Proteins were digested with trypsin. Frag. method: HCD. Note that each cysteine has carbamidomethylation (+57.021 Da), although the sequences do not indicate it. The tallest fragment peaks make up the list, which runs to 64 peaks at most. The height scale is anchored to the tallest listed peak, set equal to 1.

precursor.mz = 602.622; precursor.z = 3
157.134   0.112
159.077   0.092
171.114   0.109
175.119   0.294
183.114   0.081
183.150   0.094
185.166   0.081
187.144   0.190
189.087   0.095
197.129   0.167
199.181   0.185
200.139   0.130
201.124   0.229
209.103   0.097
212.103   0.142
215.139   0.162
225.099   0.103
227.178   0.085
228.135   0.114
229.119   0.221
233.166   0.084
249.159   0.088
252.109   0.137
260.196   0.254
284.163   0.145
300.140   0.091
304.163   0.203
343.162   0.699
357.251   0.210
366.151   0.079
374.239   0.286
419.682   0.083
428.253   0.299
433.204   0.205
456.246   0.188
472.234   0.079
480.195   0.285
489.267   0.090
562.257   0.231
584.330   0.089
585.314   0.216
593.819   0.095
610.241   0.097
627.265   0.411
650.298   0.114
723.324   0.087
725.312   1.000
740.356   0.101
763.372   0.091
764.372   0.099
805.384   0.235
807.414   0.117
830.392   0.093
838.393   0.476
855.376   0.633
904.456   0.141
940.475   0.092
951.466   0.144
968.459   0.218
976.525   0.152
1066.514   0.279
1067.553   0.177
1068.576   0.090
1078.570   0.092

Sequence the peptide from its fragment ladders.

Neutral precursor mass: 1804.844 Da, from m/z 602.622 at charge 3+.

The y series is read from the C-terminus and starts from water plus a proton (19.018):
y1 175.119: +156.101 = R
y2 304.163: +129.044 = E
y3 433.204: +129.041 = E
y4 562.257: +129.053 = E
y5 725.312: +163.055 = Y
y6 838.393: +113.081 = L/I
y7 951.466: +113.073 = L/I
Going from the last y ion to the whole peptide (MH+): 854.39 = a gap (residues unknown)

b series, read from the N-terminus, beginning at a proton (1.007):
b2 252.109: +251.102 = maybe H + N; order not shown
b3 366.151: +114.042 = N
b4 480.195: +114.044 = N
b5 627.265: +147.070 = F
b6 740.356: +113.091 = L/I
b7 855.376: +115.020 = D
b8 968.459: +113.083 = L/I

Putting the steps together: <251.102>NNFLDLLYEEER. This is not a full sequence. Read L as L or I.

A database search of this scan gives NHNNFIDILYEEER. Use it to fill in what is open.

The gap of 251.102 is NH, calculated 251.102.
Its calculated mass is 1804.838 Da, and the precursor gives 1804.844.

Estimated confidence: 99%
Peak identities: 175.119 = y1; 199.181 = int IL-CO; 201.124 = int ID-CO; 227.178 = int IL; 229.119 = int ID; 252.109 = b2; 304.163 = y2; 366.151 = b3; 419.682 = b7-NH3^2; 433.204 = y3; 480.195 = b4; 562.257 = y4; 610.241 = b5-NH3; 627.265 = b5; 723.324 = b6-NH3; 725.312 = y5; 740.356 = b6; 838.393 = y6; 855.376 = b7; 951.466 = y7; 968.459 = b8; 1066.514 = y8